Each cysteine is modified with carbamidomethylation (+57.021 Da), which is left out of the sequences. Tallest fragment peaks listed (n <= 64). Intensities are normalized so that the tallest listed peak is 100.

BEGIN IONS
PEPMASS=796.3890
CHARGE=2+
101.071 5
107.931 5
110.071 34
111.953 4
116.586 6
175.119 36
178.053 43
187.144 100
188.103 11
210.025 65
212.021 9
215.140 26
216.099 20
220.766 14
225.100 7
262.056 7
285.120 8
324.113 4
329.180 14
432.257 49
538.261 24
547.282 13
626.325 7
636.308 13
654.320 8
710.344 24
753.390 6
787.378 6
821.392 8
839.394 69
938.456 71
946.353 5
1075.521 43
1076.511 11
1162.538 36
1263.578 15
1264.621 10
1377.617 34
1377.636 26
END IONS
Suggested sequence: TINTSHVEYDSAVR
Confidence: very high, 99%
Precursor mass error: -0.2 ppm | Bonds covered: 10 of 13 | Measured neutral mass: 1590.763 Da | Termini: one end was not made by the enzyme | Order taken from the database: T1-I2, S11-V13
Interpreted peaks: 110.071 [H immonium], 175.119 [y1], 187.144 [a2], 188.103 [int(NT-CO)], 215.140 [b2], 216.099 [int(NT)], 225.100 [int(SH)], 329.180 [b3], 432.257 [y4], 538.261 [y9++], 547.282 [y5], 626.325 [a6], 636.308 [b6-H2O], 654.320 [b6], 710.344 [y6], 753.390 [b7], 787.378 [parent-H2O++], 839.394 [y7], 938.456 [y8], 1075.521 [y9], 1162.538 [y10], 1263.578 [y11], 1377.636 [y12]

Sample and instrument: The digesting enzyme was trypsin. The measurements were made on Orbitrap Fusion. The peak lists were processed by MaxQuant, which moves fragments of known charge to their 1+ m/z.